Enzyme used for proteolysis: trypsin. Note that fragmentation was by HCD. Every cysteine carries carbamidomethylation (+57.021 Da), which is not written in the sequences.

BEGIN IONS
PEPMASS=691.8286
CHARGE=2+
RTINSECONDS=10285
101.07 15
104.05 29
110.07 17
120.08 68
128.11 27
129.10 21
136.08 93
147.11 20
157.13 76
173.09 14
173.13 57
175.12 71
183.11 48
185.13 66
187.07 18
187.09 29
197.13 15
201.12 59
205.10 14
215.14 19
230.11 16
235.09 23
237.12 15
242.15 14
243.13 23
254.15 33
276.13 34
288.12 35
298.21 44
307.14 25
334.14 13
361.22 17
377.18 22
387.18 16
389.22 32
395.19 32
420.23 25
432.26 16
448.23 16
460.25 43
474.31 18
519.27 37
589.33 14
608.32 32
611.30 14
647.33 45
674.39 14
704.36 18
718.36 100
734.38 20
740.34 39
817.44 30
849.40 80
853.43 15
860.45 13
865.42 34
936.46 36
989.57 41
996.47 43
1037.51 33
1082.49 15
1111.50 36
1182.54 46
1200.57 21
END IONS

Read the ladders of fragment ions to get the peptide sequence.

From precursor m/z 691.8286 and charge 2+, the neutral mass comes to 1381.643 Da.

y ladder, starting at 19.018 for water plus a proton, read from the C-terminus:
y1 175.12: +156.10 = R
y3 448.23: +273.11 = a gap that could be C(+57.02) + L/I, or S + W
y4 519.27: +71.04 = A
y5 647.33: +128.06 = Q
y6 718.36: +71.03 = A
y7 849.40: +131.04 = M
y8 996.47: +147.07 = F
y9 1111.50: +115.03 = D
y10 1182.54: +71.04 = A
Beyond the last y ion, up to the whole peptide (MH+): 200.11 = a gap that could be L/I + S, or T + V

b fragments, read from the N-terminus, starting with one proton (1.007):
b2 201.12: +200.11 = a gap that could be L/I + S, or T + V
b(n) 387.18: +186.06 = a gap that could be W, or A + D, or E + G

So far the sequence reads [200.11]ADFMAQA[273.11]R, with masses in place of the unread parts.

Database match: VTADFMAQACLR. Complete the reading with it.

Gap 200.11 -> VT (200.116)
Gap 273.11 -> C[Carbamidomethyl]L (273.115)
Calculated mass 1381.648 Da; observed 1381.643 Da.

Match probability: 0.99
Marked peaks:
175.12,y1
448.23,y3
519.27,y4
647.33,y5
718.36,y6
849.40,y7
996.47,y8
1111.50,y9
1182.54,y10
201.12,b2
387.18,b4
183.11,b2-H2O
254.15,b3-H2O
173.13,a2
288.12,internal TAD
334.14,internal ADF
101.07,imm(Q)
104.05,imm(M)
120.08,imm(F)